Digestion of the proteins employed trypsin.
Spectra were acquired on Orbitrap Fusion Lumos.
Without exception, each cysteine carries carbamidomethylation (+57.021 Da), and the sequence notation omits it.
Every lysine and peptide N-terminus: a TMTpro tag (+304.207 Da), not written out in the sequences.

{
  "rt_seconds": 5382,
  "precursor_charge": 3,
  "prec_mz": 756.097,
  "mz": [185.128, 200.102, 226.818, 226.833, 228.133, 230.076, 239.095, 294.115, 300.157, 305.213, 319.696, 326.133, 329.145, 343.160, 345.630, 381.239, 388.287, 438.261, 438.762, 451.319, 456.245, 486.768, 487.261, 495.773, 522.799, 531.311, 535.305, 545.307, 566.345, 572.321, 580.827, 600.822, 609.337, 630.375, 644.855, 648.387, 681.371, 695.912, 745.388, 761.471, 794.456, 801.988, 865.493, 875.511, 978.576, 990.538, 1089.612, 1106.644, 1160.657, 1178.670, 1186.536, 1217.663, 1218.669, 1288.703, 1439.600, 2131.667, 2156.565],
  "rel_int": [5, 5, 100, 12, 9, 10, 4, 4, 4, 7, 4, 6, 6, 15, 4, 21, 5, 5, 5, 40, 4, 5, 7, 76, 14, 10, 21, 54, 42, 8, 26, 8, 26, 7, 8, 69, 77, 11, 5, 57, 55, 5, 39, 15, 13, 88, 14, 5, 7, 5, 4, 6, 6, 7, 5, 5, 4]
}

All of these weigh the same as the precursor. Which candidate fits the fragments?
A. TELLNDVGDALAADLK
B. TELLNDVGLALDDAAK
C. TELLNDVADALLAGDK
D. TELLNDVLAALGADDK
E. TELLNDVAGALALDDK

E, sequence TELLNDVAGALALDDK. For the b and y ions, the match counts are 7 for A, 7 for B, 10 for C, 9 for D and 15 for E.

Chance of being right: 99%
What each peak is: 185.128 internal AL; 200.102 internal AGA; 228.133 internal LN; 230.076 internal ND; 300.157 internal ALD; 305.213 tag ion; 329.145 internal NDV; 343.160 internal LND; 451.319 y1; 456.245 internal LLND; 535.305 b2; 545.307 y8-NH3 2+; 566.345 y2; 580.827 y9-NH3 2+; 630.375 b3-H2O; 648.387 b3; 681.371 y3; 761.471 b4; 794.456 y4; 865.493 y5; 875.511 b5; 978.576 y6; 990.538 b6; 1089.612 b7; 1106.644 y8; 1217.663 b9; 1218.669 b9 M+1; 1288.703 b10